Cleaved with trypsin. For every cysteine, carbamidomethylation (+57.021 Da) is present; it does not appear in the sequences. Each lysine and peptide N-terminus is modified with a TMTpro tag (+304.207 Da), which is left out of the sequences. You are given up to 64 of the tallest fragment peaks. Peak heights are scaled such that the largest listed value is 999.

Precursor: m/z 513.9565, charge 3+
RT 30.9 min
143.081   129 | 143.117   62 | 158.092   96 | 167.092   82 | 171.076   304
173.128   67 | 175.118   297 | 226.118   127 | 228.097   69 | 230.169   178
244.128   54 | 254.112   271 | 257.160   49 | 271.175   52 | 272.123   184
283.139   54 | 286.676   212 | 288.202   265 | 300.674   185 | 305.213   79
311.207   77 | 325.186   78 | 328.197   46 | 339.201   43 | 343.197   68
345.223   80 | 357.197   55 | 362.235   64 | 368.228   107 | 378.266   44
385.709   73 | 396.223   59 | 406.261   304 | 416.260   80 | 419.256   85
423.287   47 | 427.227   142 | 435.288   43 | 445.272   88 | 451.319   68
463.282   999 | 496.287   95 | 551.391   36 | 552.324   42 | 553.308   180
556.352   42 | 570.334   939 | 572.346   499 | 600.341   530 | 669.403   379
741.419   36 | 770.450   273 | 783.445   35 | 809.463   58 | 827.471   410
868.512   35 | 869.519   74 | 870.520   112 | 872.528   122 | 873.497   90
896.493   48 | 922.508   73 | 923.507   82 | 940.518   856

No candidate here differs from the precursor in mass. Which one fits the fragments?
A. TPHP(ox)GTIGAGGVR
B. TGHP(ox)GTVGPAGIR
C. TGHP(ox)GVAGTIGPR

Choice B (TGHP(ox)GTVGPAGIR).

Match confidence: 0.90
Explained peaks: 175.118 (y1) | 288.202 (y2) | 345.223 (y3) | 416.260 (y4) | 257.160 (y5^2) | 570.334 (y6) | 669.403 (y7) | 770.450 (y8) | 827.471 (y9) | 940.518 (y10) | 406.261 (b1) | 463.282 (b2) | 600.341 (b3) | 300.674 (b3^2) | 357.197 (b4^2) | 385.709 (b5^2) | 158.092 (y1-NH3) | 271.175 (y2-NH3) | 328.197 (y3-NH3) | 496.287 (y5-NH3) | 553.308 (y6-NH3) | 809.463 (y9-H2O) | 922.508 (y10-H2O) | 445.272 (b2-H2O) | 427.227 (b6-H2O^2) | 378.266 (a1) | 435.288 (a2) | 572.346 (a3) | 143.081 (internal P(ox)G-CO) | 171.076 (internal P(ox)G) | 226.118 (internal GPA) | 254.112 (internal P(ox)GT-H2O) | 272.123 (internal P(ox)GT) | 283.139 (internal GPAG) | 325.186 (internal VGPA) | 339.201 (internal PAGI) | 305.213 (intact tag) | 923.507 (y10-H2O 13C)